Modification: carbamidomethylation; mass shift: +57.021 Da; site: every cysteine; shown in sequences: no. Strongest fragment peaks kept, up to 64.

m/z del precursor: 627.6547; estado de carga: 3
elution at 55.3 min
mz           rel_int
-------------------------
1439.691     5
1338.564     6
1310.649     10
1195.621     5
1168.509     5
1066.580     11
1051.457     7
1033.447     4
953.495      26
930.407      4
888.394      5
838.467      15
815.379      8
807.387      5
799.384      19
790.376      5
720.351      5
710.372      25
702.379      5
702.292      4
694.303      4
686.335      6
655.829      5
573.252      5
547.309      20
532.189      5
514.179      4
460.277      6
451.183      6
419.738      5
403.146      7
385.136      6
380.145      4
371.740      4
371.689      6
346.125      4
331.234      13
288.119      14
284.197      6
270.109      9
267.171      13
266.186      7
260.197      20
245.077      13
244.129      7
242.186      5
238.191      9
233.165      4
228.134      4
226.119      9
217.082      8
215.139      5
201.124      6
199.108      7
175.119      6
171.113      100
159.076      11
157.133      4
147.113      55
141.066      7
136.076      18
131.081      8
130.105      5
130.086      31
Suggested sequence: [Acetyl]-LKGTEDELDKYSEALK (99%)
Modifications: acetylation on the N-terminus
Elemental formula: C82H133N19O31
Calculated mass: 1879.9415 Da
Matched intensity: 80%
Bond coverage: 14 of 15
Neutral mass: 1879.942 Da
Interpreted peaks: b3^2+ = 171.113, y1 = 147.113, y1-NH3 = 130.086, y8 = 953.495, y6 = 710.372, y2 = 260.197, y5 = 547.309, y14^2+ = 799.384, immonium Y = 136.076, y7 = 838.467, internal GTE = 288.119, internal ED = 245.077, b2-NH3 = 267.171, y3 = 331.234, internal GT = 159.076, y9 = 1066.580, y11 = 1310.649, internal GTE-H2O = 270.109, b7 = 815.379, internal GT-CO = 131.081, internal SE = 217.082, internal DK = 244.129, internal GT-H2O = 141.066, internal GTED = 403.146, b2-H2O = 266.186, b6 = 686.335, b2 = 284.197, internal YSEA = 451.183, y4 = 460.277, y2-H2O = 242.186, y10 = 1195.621, y14-H2O^2+ = 790.376, y11^2+ = 655.829, y7^2+ = 419.738, y12 = 1439.691, y12^2+ = 720.351, internal TED = 346.125, internal YSE = 380.145

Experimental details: Organism(s): Homo sapiens. Sample details: clinical group: histologically normal; time: fetal; material: heart; extract: SDS-PAGE gel protein fractionation; method: gel fractionation, LTQ Orbitrap Velos; fraction: 18. Digestion protease: trypsin. Fragmentation = HCD.